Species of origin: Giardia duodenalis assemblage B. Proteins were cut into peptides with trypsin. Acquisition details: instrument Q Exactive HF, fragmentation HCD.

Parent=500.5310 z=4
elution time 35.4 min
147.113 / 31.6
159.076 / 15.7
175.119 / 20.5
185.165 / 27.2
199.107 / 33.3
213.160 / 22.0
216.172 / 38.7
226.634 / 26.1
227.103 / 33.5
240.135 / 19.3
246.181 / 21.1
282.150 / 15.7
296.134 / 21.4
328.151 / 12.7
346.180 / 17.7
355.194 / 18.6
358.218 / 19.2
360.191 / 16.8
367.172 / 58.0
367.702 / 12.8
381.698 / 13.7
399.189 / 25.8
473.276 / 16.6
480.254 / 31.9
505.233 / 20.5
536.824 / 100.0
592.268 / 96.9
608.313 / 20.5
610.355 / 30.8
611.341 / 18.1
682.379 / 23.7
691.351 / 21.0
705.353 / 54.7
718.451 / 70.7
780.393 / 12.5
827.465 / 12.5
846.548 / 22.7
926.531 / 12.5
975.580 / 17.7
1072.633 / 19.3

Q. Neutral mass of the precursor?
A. 1998.095 Da, where the mass equals 4 times (m/z − 1.00728).

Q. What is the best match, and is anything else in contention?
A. SAHAIQTAFPEKPVYLVK - 0.99

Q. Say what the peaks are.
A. 147.113 is y1 | 246.181 is y2 | 718.451 is y6 | 846.548 is y7 | 975.580 is y8 | 1072.633 is y9 | 536.824 is y9++ | 358.218 is y9+++ | 610.355 is y10++ | 159.076 is b2 | 296.134 is b3 | 367.172 is b4 | 480.254 is b5 | 608.313 is b6 | 780.393 is b8 | 691.351 is b7-H2O | 346.180 is b7-H2O++ | 381.698 is b8-H2O++ | 199.107 is int PE-CO | 227.103 is int PE | 360.191 is int PVY | 473.276 is int PVYL
Probable second peptide in the scan: VLAPTEAIISTNDR, charge 3, m/z 500.61; its peaks: 175.119 is y1 | 213.160 is b2 | 505.233 is y4 | 592.268 is y5 | 611.341 is b6 | 682.379 is b7 | 705.353 is y6